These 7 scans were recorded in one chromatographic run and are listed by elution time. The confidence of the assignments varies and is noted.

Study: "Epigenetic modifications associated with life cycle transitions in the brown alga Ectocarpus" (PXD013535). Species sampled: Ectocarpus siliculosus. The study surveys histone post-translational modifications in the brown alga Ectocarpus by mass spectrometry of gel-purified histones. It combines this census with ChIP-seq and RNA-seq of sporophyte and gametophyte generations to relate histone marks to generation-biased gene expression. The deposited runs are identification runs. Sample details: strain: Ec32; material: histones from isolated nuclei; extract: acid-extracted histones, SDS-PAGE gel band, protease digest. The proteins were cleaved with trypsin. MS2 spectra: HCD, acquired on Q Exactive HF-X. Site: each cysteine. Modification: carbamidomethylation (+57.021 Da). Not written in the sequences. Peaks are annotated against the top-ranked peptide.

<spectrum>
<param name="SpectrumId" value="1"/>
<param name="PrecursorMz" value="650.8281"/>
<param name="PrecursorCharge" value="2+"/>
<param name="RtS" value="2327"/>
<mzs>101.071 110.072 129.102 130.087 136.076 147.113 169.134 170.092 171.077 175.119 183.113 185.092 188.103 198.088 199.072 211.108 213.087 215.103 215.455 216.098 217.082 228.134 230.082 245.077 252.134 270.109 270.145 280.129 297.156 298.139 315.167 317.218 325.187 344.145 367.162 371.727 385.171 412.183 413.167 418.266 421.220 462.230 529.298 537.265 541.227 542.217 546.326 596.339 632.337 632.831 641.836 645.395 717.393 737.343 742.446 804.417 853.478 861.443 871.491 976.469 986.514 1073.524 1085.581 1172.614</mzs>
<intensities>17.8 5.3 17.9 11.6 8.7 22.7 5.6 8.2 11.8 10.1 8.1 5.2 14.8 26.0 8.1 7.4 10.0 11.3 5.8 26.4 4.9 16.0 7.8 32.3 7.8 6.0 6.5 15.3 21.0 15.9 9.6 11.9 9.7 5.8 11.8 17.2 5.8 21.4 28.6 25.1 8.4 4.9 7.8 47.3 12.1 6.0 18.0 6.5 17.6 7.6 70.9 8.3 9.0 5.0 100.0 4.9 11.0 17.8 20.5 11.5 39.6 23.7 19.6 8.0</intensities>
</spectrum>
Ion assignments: 147.113: y1 | 861.443: y8 | 976.469: y9 | 1073.524: y10 | 537.265: y10^2+ | 228.134: b2 | 325.187: b3 | 129.102: y1-H2O | 130.087: y1-NH3 | 211.108: b2-NH3
Leading candidate: INPDTEAGREAK, probability 80%
Likely co-fragmented peptide: QSVDEPVQTGLK (2+), giving 216.098: b2 | 315.167: b3 | 317.218: y3 | 418.266: y4 | 546.326: y5 | 645.395: y6 | 742.446: y7 | 871.491: y8 | 986.514: y9 | 1085.581: y10 | 1172.614: y11

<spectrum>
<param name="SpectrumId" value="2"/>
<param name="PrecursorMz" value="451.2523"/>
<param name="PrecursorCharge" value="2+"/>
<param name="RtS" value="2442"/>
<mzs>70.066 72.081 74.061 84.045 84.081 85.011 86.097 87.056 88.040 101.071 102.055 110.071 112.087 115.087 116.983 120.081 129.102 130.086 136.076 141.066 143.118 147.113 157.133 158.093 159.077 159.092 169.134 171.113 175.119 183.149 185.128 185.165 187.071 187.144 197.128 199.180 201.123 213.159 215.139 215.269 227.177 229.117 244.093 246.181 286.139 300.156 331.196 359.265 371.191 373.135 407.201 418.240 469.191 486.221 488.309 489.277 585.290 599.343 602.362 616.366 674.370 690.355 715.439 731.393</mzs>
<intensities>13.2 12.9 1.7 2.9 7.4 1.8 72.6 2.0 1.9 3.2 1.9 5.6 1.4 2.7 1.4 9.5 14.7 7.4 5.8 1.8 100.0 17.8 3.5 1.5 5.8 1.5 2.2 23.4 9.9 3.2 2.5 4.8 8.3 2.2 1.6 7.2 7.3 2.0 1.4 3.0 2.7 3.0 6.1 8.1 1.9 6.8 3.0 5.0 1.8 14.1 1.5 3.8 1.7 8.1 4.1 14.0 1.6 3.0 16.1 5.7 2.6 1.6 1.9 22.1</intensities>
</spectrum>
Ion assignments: 147.113: y1 | 246.181: y2 | 359.265: y3 | 488.309: y4 | 616.366: y5 | 731.393: y6 | 171.113: b2 | 286.139: b3 | 129.102: y1-H2O | 130.086: y1-NH3 | 599.343: y5-NH3 | 143.118: a2 | 185.165: int LV-CO | 201.123: int LD-CO | 213.159: int LV | 229.117: int LD | 244.093: int DQ | 371.191: int QEL | 373.135: int DQE | 486.221: int LDQE | 72.081: immonium V | 84.045: immonium E-H2O | 84.081: immonium K-NH3 | 86.097: immonium L/I | 88.040: immonium D | 101.071: immonium Q | 102.055: immonium E
Leading candidate: GLDQELVK, probability 95%
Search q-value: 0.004 | Protein's organism: Ectocarpus siliculosus | Order not shown by the fragments: G1-L2

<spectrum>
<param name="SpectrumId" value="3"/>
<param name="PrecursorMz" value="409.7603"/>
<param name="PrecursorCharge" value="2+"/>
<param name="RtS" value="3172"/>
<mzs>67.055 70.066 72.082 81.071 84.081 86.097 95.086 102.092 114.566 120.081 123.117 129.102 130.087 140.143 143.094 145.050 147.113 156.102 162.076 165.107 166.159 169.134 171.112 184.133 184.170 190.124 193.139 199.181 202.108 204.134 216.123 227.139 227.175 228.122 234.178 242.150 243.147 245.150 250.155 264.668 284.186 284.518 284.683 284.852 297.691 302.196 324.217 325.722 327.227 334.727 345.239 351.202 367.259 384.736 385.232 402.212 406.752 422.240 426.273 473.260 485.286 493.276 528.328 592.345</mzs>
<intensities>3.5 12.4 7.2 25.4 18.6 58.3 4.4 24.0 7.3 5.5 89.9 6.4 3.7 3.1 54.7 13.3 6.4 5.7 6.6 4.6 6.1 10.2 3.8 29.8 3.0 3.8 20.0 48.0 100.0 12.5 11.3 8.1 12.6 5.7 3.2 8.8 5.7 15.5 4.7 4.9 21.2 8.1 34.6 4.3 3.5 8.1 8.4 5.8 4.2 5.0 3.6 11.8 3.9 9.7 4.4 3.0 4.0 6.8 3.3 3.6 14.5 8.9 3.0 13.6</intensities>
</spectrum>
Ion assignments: 147.113: y1 | 204.134: y2 | 351.202: y3 | 422.240: y4 | 493.276: y5 | 592.345: y6 | 227.175: b2 | 129.102: y1-H2O | 130.087: y1-NH3 | 199.181: a2 | 242.150: int VAA | 72.082: immonium V | 84.081: immonium K-NH3 | 86.097: immonium L/I | 120.081: immonium F
Leading candidate: LIVAAFGK, probability 95%
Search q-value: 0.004 | Protein's organism: Ectocarpus siliculosus | Order not shown by the fragments: none

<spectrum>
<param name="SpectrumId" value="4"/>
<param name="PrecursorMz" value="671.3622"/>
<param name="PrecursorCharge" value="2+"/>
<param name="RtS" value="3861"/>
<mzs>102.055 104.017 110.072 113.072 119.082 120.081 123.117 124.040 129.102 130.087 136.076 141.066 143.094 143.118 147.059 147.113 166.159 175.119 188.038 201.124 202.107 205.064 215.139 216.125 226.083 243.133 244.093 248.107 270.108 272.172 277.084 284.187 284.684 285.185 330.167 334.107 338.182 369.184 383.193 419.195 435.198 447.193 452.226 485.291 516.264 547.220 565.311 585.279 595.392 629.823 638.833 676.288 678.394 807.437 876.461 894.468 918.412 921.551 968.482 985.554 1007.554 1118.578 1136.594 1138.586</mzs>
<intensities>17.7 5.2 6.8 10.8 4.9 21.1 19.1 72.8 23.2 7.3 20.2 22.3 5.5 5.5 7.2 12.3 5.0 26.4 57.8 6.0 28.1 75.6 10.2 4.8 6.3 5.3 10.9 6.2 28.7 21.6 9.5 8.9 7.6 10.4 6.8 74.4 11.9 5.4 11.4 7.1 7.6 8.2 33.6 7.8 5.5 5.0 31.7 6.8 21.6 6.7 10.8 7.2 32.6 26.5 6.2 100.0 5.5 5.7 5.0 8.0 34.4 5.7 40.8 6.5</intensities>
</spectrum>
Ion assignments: 175.119: y1 | 272.172: y2 | 595.392: y5 | 985.554: y9 | 244.093: b2 | 921.551: y9-CH4SO | 226.083: b2-H2O | 102.055: a1
Leading candidate: ENLGSM(+15.99)VPLLPR, probability 55%
Likely co-fragmented peptide: GM(+15.99)ELSELINYR (2+), giving 205.064: b2 | 334.107: b3 | 338.182: y2 | 447.193: b4 | 452.226: y3 | 565.311: y4 | 678.394: y5 | 807.437: y6 | 894.468: y7 | 1007.554: y8 | 1136.594: y9

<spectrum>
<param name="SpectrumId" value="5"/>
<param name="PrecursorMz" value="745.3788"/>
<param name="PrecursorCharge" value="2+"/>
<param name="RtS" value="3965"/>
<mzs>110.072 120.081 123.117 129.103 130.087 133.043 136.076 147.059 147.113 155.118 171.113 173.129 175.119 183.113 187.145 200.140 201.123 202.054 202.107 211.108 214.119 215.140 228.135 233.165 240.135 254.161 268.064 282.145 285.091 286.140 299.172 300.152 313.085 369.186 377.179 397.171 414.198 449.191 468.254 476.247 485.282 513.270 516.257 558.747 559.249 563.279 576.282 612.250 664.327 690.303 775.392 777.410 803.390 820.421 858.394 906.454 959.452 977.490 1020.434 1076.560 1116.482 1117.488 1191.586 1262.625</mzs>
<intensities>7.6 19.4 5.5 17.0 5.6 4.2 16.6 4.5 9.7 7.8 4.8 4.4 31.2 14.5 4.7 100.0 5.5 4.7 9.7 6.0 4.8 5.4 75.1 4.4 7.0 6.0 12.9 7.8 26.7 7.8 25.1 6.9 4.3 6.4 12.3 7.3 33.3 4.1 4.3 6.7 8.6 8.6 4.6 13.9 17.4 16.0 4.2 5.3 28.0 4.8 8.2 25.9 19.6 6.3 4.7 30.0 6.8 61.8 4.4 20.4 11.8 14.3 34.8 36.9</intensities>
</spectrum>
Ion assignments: none
Leading candidate: unidentified

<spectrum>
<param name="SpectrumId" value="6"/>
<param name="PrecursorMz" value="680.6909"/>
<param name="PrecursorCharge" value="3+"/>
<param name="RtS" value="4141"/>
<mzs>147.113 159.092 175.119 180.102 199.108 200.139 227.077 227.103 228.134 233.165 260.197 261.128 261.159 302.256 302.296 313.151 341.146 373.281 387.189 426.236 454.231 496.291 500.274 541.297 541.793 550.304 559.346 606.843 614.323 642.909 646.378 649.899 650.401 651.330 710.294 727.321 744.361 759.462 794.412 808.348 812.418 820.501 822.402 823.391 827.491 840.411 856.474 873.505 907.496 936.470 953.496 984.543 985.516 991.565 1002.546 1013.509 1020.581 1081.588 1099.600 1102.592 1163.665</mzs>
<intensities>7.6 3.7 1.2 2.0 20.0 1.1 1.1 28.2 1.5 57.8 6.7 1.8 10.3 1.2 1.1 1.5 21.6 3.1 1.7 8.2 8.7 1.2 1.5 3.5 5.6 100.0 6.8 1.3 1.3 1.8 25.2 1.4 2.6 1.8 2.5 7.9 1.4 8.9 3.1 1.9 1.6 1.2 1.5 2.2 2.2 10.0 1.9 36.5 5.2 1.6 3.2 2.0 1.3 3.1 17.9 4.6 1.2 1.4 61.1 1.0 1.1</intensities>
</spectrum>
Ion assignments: none
Leading candidate: none found
A peptide near this m/z would explain some peaks: FIPENISGEILK (2+), giving 147.113: y1 | 260.197: y2 | 261.159: b2 | 373.281: y3 | 559.346: y5 | 646.378: y6 | 759.462: y7 | 873.505: y8 | 1002.546: y9 | 1099.600: y10

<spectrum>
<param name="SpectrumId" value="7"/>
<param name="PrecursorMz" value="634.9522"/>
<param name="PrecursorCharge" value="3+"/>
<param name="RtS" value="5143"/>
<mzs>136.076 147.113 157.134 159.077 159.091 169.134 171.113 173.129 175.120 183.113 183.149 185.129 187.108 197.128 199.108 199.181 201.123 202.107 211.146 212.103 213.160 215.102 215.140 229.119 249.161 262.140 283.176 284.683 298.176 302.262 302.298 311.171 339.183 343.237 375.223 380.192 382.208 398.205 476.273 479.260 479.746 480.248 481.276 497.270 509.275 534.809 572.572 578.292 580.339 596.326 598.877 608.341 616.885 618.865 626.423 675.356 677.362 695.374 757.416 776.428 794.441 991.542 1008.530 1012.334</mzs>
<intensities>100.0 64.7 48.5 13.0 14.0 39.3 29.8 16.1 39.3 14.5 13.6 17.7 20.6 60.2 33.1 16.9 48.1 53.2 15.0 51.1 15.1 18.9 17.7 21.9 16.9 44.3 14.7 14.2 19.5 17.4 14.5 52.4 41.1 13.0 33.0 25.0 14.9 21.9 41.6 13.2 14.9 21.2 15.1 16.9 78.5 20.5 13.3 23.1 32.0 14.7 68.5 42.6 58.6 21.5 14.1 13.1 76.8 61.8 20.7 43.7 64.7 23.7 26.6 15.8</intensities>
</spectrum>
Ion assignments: none
Leading candidate: not identified